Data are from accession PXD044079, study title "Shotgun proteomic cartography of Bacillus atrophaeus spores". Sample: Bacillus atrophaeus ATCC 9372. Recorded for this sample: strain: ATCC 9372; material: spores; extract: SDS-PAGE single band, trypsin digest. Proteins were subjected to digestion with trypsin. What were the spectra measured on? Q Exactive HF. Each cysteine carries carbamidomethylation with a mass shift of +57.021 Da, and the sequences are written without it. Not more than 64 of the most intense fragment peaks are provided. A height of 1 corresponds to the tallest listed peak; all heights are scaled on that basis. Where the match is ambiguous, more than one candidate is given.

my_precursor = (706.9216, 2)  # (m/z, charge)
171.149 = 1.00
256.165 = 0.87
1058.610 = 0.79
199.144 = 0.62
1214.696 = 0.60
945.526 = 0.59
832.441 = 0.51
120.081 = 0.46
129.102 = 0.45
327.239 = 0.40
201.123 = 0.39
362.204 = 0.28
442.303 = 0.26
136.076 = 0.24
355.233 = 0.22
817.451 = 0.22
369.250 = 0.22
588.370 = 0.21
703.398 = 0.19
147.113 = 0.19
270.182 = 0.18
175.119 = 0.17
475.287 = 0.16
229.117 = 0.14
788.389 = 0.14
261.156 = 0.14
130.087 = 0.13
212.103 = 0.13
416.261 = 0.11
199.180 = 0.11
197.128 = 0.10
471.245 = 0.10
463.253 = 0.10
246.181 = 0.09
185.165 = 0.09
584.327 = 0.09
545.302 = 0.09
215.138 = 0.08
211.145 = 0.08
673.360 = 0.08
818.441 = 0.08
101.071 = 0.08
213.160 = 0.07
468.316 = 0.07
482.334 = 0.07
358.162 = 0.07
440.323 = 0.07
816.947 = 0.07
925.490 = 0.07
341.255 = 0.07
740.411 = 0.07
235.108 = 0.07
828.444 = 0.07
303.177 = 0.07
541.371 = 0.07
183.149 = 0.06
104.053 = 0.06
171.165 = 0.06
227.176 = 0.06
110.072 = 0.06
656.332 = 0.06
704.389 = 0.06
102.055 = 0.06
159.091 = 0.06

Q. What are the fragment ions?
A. 147.113 -> y_1 +K; 261.156 -> y_2 +N; 362.204 -> y_3 +T; 475.287 -> y_4 +L; 588.370 -> y_5 +L; 703.398 -> y_6 +D; 832.441 -> y_7 +E; 945.526 -> y_8 +I; 1058.610 -> y_9 +L; 1214.696 -> y_11 +GV; 199.144 -> b_2 +VV; 256.165 -> b_3 +G; 355.233 -> b_4 +V; 468.316 -> b_5 +L; 129.102 -> y_1-18; 130.087 -> y_1-17; 171.149 -> a_2; 327.239 -> a_4; 440.323 -> a_5; 185.165 -> VL-28 internal; 197.128 -> LT-18 internal; 199.180 -> LI-28 internal; 201.123 -> DL-28 internal; 213.160 -> VL internal; 215.138 -> LT internal; 227.176 -> LI internal; 229.117 -> DL internal; 270.182 -> GVL internal; 358.162 -> IED internal; 369.250 -> VGVL internal; 471.245 -> LIED internal; 102.055 -> immonium E

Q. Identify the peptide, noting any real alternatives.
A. VVGVLIEDLLTNK (0.99)

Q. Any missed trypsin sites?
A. None present.

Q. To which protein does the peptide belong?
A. Glycerol-3-phosphate dehydrogenase (BATR1942_02250, A0ABM5LUL1), residues 206 to 218.

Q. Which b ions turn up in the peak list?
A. b2, b3, b4 and b5.

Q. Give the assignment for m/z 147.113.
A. m/z 147.113: y_1, the last residue (K), charge 1+.